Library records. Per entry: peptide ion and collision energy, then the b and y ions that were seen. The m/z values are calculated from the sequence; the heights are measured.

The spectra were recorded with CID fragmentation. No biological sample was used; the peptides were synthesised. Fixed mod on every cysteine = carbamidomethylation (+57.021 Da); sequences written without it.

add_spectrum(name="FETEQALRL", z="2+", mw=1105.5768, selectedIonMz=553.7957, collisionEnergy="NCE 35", mass=np.array([277.118,288.203,378.166,401.287,415.740,472.324,480.261,488.248,507.209,600.383,635.267,706.304,729.425,819.388,830.473,959.516,975.489]), int=np.array([0.220,0.210,0.040,0.090,0.040,0.120,0.160,1.000,0.050,0.120,0.030,0.040,0.070,0.100,0.420,0.010,0.030]), assignment=["b2","y2","b3","y3","y7²⁺","y4","y8²⁺","b8²⁺","b4","y5","b5","b6","y6","b7","y7","y8","b8"])

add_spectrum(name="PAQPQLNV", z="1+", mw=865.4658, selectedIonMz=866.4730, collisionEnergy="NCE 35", mass=np.array([297.156,345.213,394.208,522.267,570.325,635.351,698.383,749.394]), int=np.array([0.040,0.010,0.010,0.060,1.000,0.370,0.110,0.380]), assignment=["b3","y3","b4","b5","y5","b6","y6","b7"])

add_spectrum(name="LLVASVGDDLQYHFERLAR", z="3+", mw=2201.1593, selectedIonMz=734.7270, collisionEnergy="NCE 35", mass=np.array([227.175,326.244,396.230,397.281,464.759,484.313,546.291,583.381,610.320,640.403,644.384,666.862,706.364,724.376,781.889,810.400,859.934,903.450,938.969,983.541,988.503,1045.045]), int=np.array([0.080,0.070,0.020,0.050,0.010,0.040,0.020,0.040,0.010,0.030,0.020,0.050,0.010,0.050,0.110,0.770,0.260,0.610,0.770,0.020,1.000,0.030]), assignment=["b2","b3","y6²⁺","b4","y7²⁺","b5","y8²⁺","b6","y9²⁺","b7","y5","y10²⁺","b13²⁺","y11²⁺","y12²⁺","y13²⁺","y14²⁺","y15²⁺","y16²⁺","b10","y17²⁺","y18²⁺"])

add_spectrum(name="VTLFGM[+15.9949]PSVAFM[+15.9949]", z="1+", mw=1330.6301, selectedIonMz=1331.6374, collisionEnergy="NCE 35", mass=np.array([384.159,483.227,665.333,667.312,814.347,849.417,871.369,948.486,1018.437,1019.523,1131.521,1166.591,1232.569]), int=np.array([0.010,0.020,0.080,1.000,0.100,0.070,0.250,0.570,0.190,0.460,0.340,0.490,0.010]), assignment=["y3","y4","b6","y6","y7","b8","y8","b9","y9","b10","y10","b11","y11"])

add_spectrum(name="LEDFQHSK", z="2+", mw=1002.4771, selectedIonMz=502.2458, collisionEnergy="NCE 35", mass=np.array([147.113,234.145,243.134,358.161,371.204,381.182,385.677,429.193,445.704,633.288,646.331,761.358,770.347,857.379,890.400]), int=np.array([0.050,0.080,0.260,0.160,0.100,0.290,0.030,0.070,0.190,0.050,0.240,1.000,0.120,0.170,0.100]), assignment=["y1","y2","b2","b3","y3","y6²⁺","b6²⁺","b7²⁺","y7²⁺","b5","y5","y6","b6","b7","y7"])

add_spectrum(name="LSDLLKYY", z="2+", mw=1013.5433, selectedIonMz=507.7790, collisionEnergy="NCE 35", mass=np.array([182.081,201.123,316.150,345.145,407.721,417.242,429.234,451.237,473.239,542.318,586.324,670.413,699.408,814.435,833.477,901.467]), int=np.array([0.474,0.320,0.361,0.485,0.082,0.351,0.351,0.052,0.536,0.433,0.794,0.206,0.278,1.000,0.680,0.268]), assignment=["y1","b2","b3","y2","y6²⁺","b7²⁺","b4","y7²⁺","y3","b5","y4","b6","y5","y6","b7","y7"])

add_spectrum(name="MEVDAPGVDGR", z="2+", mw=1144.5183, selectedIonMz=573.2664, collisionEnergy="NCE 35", mass=np.array([232.140,261.090,300.659,347.167,360.159,443.225,446.236,475.186,503.257,507.746,546.223,600.310,643.276,671.347,786.374,799.365,885.442,914.392,1014.485]), int=np.array([0.050,0.320,0.010,0.090,0.160,0.060,0.010,0.110,0.050,0.030,0.380,1.000,0.020,0.210,0.430,0.050,0.550,0.040,0.040]), assignment=["y2","b2","y6²⁺","y3","b3","y9²⁺","y4","b4","y5","y10²⁺","b5","y6","b6","y7","y8","b8","y9","b9","y10"])

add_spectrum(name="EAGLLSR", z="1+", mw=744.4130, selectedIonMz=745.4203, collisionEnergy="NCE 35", mass=np.array([201.087,258.108,262.151,371.193,484.277,545.341,571.309,616.378]), int=np.array([0.100,0.010,0.180,0.100,1.000,0.300,0.260,0.290]), assignment=["b2","b3","y2","b4","b5","y5","b6","y6"])

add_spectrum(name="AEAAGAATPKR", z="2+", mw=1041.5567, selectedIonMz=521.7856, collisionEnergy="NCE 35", mass=np.array([175.119,201.087,272.124,343.161,350.709,386.227,400.267,421.746,434.730,471.220,486.267,501.314,542.257,572.352,643.389,700.410,771.447,842.484]), int=np.array([0.070,0.170,0.250,0.120,0.140,0.360,0.410,1.000,0.010,0.150,0.120,0.430,0.060,0.560,0.320,0.920,0.160,0.180]), assignment=["y1","b2","b3","b4","y7²⁺","y8²⁺","y3","y9²⁺","b10²⁺","b6","y10²⁺","y4","b7","y5","y6","y7","y8","y9"])

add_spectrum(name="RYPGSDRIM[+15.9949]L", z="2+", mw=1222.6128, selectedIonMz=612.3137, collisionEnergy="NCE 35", mass=np.array([279.137,320.172,392.221,417.224,452.731,473.249,534.263,546.766,548.323,561.278,663.349,676.305,750.381,904.456,1067.519]), int=np.array([0.086,0.229,0.057,0.400,0.057,0.143,0.086,0.600,0.800,0.086,0.029,1.000,0.029,0.428,0.314]), assignment=["y2","b2","y3","b3","y8²⁺","b8²⁺","y9²⁺","b9²⁺","y4","b5","y5","b6","y6","y8","y9"])